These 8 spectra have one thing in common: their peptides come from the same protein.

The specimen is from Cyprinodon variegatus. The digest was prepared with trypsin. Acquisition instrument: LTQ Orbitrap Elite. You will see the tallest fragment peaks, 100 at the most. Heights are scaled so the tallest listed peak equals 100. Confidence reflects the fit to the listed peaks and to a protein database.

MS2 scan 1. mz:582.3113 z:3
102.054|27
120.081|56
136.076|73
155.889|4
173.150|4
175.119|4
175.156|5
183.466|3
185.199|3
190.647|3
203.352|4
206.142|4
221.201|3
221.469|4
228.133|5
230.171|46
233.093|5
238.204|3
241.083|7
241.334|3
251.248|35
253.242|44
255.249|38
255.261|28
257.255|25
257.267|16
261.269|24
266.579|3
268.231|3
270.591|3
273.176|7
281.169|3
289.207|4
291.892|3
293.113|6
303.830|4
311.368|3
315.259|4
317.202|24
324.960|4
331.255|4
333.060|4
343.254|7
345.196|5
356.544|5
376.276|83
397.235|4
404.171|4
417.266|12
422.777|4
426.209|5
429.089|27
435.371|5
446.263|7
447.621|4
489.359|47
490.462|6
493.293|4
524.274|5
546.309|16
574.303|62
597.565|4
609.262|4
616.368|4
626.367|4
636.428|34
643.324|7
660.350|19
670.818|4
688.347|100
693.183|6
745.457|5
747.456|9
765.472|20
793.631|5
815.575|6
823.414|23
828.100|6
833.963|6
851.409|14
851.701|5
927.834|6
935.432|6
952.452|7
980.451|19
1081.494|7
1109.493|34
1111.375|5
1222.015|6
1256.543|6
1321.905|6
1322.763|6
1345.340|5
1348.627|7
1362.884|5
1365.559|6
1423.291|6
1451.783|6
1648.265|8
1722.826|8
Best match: (+229.16)-SQENYEEFLK(+229.16) 99%
Ion assignments:
ion	m/z
Imm-E	102.054
Imm-F	120.081
Imm-Y	136.076
intact tag	230.171
a1	289.207
YE internal	293.113
b1	317.202
y1	376.276
a2	417.266
y2	489.359
a3	546.309
b3	574.303
y3	636.428
a4	660.350
b4	688.347
y4-H2O	747.456
y4	765.472
a5	823.414
b5	851.409
a6	952.452
b6	980.451
a7	1081.494
b7	1109.493

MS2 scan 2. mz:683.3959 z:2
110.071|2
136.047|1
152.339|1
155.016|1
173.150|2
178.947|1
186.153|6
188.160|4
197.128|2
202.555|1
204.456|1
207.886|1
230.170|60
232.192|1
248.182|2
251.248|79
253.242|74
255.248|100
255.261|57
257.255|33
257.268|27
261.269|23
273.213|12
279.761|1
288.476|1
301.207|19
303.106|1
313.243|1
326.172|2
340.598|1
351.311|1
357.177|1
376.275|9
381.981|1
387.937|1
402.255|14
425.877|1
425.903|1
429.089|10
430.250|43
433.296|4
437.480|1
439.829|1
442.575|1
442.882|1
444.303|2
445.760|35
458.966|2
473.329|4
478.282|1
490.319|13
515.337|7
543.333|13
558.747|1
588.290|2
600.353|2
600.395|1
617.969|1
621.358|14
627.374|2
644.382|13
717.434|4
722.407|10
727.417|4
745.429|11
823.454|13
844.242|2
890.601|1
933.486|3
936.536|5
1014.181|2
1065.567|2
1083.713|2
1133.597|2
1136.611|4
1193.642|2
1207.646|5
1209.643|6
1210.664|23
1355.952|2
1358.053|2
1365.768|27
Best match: (+229.16)-AEITTMGGK(+229.16) 99%
Ion assignments:
ion	m/z
intact tag	230.170
a1	273.213
b1	301.207
y1	376.275
a2	402.255
b2	430.250
y2	433.296
y3	490.319
a3	515.337
b3	543.333
y4	621.358
b4	644.382
a5	717.434
y5	722.407
b5-H2O	727.417
b5	745.429
y6	823.454
b7	933.486
y7	936.536

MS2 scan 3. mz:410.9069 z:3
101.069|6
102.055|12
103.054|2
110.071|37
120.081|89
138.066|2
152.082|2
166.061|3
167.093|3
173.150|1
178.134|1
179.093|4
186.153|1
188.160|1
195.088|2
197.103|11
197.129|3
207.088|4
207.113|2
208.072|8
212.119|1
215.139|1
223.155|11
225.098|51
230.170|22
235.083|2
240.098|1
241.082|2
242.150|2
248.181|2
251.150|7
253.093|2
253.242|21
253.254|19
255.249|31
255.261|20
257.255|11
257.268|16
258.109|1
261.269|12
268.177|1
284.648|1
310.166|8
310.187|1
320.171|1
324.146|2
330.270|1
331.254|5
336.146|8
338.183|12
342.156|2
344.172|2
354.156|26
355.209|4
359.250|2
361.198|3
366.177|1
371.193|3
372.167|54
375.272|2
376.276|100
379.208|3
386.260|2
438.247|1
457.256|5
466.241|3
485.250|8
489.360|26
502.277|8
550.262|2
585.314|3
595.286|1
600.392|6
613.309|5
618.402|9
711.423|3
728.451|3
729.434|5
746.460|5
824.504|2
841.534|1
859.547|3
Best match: FSHIQELK(+229.16) 99%
Ion assignments:
ion	m/z
Imm-Q	101.069
Imm-E	102.055
Imm-H	110.071
Imm-F	120.081
SH-CO internal	197.103
SH-H2O internal	207.088
a2	207.113
HI-CO internal	223.155
SH internal	225.098
intact tag	230.170
QE-H2O internal	240.098
IQ internal	242.150
HI internal	251.150
QE internal	258.109
SHI-H2O internal	320.171
SHI internal	338.183
a3	344.172
b3-H2O	354.156
y1-NH3	359.250
IQE internal	371.193
b3	372.167
y1	376.276
HIQ internal	379.208
a4	457.256
SHIQ internal	466.241
b4	485.250
y2	489.360
a5	585.314
y3-H2O	600.392
b5	613.309
y3	618.402
y4-H2O	728.451
y4-NH3	729.434
y4	746.460
y5-H2O	841.534
y5	859.547

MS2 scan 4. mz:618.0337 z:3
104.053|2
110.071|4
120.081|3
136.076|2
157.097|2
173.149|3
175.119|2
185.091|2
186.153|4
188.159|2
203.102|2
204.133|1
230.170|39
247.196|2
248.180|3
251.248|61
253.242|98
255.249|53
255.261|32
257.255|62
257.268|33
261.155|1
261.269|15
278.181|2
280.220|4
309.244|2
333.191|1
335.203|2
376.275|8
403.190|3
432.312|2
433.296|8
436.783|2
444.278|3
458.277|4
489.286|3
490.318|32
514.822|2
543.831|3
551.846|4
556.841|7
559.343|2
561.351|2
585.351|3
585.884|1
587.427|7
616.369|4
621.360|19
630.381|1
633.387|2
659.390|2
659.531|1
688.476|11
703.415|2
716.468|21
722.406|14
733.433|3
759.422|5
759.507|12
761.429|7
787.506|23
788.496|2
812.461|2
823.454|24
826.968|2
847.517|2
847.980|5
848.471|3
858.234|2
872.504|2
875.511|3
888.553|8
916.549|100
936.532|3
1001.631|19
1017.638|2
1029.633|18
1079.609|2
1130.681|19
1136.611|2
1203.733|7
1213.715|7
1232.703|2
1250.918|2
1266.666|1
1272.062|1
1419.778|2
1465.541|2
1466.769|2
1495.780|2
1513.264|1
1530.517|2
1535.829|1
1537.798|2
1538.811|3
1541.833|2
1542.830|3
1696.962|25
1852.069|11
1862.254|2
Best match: (+229.16)-K(+229.16)EAEITTMGGK(+229.16) 99%
Ion assignments:
ion	m/z
Imm-M	104.053
intact tag	230.170
y1	376.275
y2	433.296
y3	490.318
b6-H2O^2	556.841
b1	587.427
b7^2	616.369
y4	621.360
a2	688.476
b2	716.468
y5	722.406
a3	759.507
b3	787.506
y6	823.454
a4	888.553
b4	916.549
y7	936.532
b5	1029.633
b6	1130.681
y9	1136.611
b7-H2O	1213.715
b9	1419.778
parent	1852.069

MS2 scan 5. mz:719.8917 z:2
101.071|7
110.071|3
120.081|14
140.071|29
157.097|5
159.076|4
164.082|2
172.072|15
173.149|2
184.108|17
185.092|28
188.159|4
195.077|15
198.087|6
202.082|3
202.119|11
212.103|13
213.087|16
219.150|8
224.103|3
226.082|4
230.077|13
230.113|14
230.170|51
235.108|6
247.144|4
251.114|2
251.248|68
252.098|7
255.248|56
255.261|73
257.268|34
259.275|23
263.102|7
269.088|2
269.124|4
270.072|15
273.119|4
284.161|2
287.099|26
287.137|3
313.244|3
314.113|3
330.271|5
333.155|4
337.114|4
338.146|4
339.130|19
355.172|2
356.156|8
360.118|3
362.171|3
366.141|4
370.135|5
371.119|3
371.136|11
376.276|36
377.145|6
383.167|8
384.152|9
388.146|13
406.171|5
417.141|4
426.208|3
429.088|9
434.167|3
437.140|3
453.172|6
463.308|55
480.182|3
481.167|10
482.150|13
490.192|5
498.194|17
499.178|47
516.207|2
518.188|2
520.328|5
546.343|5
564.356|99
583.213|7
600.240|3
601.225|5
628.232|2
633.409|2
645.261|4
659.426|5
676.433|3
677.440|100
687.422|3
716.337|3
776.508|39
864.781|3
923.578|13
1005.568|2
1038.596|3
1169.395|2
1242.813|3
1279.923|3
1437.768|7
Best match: QTGNDFVITSK(+229.16) 99%
Ion assignments:
ion	m/z
a1	101.071
Imm-F	120.081
TG internal	159.076
GN internal	172.072
ND-CO internal	202.082
a2	202.119
b2-H2O	212.103
b2-NH3	213.087
FV-CO internal	219.150
ND internal	230.077
b2	230.113
intact tag	230.170
DF-CO internal	235.108
FV internal	247.144
DF internal	263.102
b3-H2O	269.124
TGN internal	273.119
GND internal	287.099
b3	287.137
DFV internal	362.171
y1	376.276
NDF internal	377.145
b4-H2O	383.167
b4-NH3	384.152
TGND internal	388.146
GNDF internal	434.167
y2	463.308
b5-H2O	498.194
b5-NH3	499.178
b5	516.207
y3-H2O	546.343
y3	564.356
b6-H2O	645.261
y4-H2O	659.426
y4	677.440
y5	776.508
y6	923.578
y7	1038.596

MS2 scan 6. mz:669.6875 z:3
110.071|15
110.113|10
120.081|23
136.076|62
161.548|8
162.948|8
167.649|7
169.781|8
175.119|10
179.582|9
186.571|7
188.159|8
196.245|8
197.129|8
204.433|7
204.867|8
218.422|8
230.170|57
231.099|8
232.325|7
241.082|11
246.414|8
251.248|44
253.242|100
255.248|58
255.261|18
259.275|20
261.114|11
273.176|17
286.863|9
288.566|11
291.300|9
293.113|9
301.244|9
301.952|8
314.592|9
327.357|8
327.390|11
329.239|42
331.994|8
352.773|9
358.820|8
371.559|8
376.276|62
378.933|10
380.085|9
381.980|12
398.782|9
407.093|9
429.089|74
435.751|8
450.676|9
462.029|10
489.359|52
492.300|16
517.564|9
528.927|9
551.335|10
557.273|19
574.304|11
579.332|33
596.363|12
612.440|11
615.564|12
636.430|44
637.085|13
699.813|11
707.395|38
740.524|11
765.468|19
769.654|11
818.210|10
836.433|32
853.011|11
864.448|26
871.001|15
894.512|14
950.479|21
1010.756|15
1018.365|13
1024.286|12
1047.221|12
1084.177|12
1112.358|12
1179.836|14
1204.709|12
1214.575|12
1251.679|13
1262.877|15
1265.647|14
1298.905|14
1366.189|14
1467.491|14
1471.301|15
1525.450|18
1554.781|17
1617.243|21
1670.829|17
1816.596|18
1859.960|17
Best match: (+229.16)-VYSQENYEEFLK(+229.16) 99%
Ion assignments:
ion	m/z
Imm-F	120.081
Imm-Y	136.076
intact tag	230.170
a1	301.244
b1	329.239
y1	376.276
y2	489.359
b2	492.300
a3	551.335
b3	579.332
y3	636.430
b4	707.395
y4	765.468
b5	836.433
y5	894.512
b6	950.479

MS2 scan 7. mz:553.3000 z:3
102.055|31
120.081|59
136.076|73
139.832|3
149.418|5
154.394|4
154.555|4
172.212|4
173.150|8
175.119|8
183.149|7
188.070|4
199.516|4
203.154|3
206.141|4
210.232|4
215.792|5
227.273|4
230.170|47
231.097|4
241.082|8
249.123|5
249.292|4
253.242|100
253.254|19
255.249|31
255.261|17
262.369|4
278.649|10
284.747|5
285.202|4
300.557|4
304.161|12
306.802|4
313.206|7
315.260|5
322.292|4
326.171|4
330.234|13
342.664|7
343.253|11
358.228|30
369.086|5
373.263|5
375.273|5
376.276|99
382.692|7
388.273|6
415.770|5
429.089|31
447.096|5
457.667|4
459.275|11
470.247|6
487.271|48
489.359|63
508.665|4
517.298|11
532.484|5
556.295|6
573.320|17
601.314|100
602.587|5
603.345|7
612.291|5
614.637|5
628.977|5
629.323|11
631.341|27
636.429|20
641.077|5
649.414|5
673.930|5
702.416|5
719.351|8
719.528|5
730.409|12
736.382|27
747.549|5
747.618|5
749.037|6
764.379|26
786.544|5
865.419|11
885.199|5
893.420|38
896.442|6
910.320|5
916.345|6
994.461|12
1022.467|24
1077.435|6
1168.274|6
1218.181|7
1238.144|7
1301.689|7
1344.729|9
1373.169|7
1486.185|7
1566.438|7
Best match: (+229.16)-QENYEEFLK(+229.16) 99%
Ion assignments:
ion	m/z
Imm-E	102.055
Imm-F	120.081
Imm-Y	136.076
intact tag	230.170
a1	330.234
b1	358.228
y1	376.276
a2	459.275
b2-NH3	470.247
b2	487.271
y2	489.359
a3	573.320
b3	601.314
y3	636.429
a4	736.382
b4	764.379
a5	865.419
b5	893.420
b6	1022.467

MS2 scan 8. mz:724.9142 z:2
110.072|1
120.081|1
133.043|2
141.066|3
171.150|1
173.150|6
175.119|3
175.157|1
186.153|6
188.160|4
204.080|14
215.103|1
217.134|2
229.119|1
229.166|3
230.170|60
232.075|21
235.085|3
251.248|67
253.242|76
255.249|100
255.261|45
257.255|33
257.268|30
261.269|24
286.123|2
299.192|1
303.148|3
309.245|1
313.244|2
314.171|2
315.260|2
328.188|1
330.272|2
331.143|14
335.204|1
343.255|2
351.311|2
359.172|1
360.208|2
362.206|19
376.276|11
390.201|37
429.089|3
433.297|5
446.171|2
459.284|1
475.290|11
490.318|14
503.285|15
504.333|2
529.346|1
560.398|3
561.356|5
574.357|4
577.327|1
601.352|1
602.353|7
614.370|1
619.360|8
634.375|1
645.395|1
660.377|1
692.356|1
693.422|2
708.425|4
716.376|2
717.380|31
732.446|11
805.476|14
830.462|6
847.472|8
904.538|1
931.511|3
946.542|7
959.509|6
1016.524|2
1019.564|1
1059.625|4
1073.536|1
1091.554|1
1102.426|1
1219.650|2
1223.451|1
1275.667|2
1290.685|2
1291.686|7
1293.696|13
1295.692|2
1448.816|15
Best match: (+229.16)-C(+57.02)IVN(+0.98)LEGGK(+229.16) 99%
Ion assignments:
ion	m/z
Imm-C(cam)	133.043
intact tag	230.170
IVN(+0.98) internal	328.188
a1	362.206
y1	376.276
b1	390.201
y2	433.297
a2	475.290
y3	490.318
b2	503.285
a3	574.357
y4-H2O	601.352
b3	602.353
y4	619.360
b4	717.380
y5	732.446
b5	830.462
y6	847.472
a6	931.511
y7	946.542
b6	959.509
b7	1016.524
y8	1059.625
parent	1448.816

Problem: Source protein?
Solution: Fatty acid-binding protein, liver-type (A0A3Q2GN34).

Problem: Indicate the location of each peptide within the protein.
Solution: VYSQENYEEFLK (9-20), SQENYEEFLK (11-20), QENYEEFLK (12-20), QTGNDFVITSK (43-53), KEAEITTMGGK (67-77), AEITTMGGK (69-77), CIVNLEGGK (81-89), FSHIQELK (97-104).

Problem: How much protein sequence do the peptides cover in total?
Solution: Of the 126 residues in the protein, the peptides cover 51, or 40%.